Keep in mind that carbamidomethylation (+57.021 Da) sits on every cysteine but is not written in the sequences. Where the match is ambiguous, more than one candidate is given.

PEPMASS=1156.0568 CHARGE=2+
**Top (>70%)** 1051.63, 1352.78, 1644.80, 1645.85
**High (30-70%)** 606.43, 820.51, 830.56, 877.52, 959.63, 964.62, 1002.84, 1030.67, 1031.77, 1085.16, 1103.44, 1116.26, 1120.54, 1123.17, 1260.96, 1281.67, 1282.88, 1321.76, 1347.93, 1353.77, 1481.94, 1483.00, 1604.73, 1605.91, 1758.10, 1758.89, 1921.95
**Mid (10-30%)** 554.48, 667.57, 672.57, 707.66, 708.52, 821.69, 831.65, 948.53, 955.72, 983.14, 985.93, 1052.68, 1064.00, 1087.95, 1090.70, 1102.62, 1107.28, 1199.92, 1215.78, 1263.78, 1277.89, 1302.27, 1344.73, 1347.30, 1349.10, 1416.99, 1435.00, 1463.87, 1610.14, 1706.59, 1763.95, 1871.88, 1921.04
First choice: KYVYLYEAETSSGITGTADSR
Est. probability: 99%
Molecular formula: C101H155N25O37
Error: -1.1 ppm
Share of listed intensity explained: 54%
From protein: Apolipoprotein B (APOB, A0A8V0XV56)
Organism: Gallus gallus
Residues the ladder does not order: K1-V3, E9-T10, G16-R21
Ion assignments:
y14 1352.78
y16 1644.80
y16 13C 1645.85
y11 1051.63
y9 877.52
y8 820.51
y17 1758.10
b6 830.56
b8 1030.67
b7 959.63
y14 13C 1353.77
y15 1481.94
y10 964.62
y13 1281.67
y6 606.43
b8 13C 1031.77
y15 13C 1483.00
y7 707.66
b5 667.57
a13 or y15-18 1463.87
y11 13C 1052.68
y18 1921.04
y13-18 1263.78
b6 13C 831.65
y8 13C 821.69
b4 554.48
y7 13C 708.52

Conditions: The specimen is from Gallus gallus. The sample: strain: Lohmann Tradition laying hens; material: egg vitelline membrane; time: 0 days (freshly laid); treatment: none (freshly laid). Proteolysis: trypsin. MS used: LTQ Orbitrap Velos. Fragment tolerance: 0.5 m/z.